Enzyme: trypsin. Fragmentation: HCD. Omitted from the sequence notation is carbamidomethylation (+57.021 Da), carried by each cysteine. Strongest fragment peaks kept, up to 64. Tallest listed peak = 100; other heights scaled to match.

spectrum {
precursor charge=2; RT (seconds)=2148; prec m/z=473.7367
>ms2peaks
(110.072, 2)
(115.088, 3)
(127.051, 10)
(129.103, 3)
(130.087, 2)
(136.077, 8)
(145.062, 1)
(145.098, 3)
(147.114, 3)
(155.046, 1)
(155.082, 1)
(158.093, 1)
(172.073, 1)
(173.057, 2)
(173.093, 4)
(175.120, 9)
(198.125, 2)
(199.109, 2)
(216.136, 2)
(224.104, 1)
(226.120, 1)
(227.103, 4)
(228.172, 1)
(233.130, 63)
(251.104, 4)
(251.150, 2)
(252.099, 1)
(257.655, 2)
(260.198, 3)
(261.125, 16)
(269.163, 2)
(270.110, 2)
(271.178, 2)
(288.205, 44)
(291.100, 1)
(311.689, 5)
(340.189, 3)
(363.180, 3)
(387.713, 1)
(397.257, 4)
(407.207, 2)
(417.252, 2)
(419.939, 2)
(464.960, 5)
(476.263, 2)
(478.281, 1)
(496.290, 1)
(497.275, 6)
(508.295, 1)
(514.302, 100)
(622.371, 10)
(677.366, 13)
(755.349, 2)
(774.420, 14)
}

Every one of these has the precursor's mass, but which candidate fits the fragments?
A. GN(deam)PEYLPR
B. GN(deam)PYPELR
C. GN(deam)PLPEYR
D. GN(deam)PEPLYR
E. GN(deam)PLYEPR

The answer is B. Number of matched b and y ions: 6 for A, 10 for B, 6 for C, 6 for D and 6 for E.

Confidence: 0.99
Peak labels: 175.120 [y1], 288.205 [y2], 417.252 [y3], 514.302 [y4], 257.655 [y4++], 677.366 [y5], 774.420 [y6], 387.713 [y6++], 173.057 [b2], 270.110 [b3], 158.093 [y1-NH3], 271.178 [y2-NH3], 496.290 [y4-H2O], 497.275 [y4-NH3], 155.046 [b2-H2O], 252.099 [b3-H2O], 145.062 [a2], 199.109 [int(PE-CO)], 227.103 [int(PE)], 233.130 [int(PY-CO)], 261.125 [int(PY)], 340.189 [int(PEL)], 136.077 [imm. Y]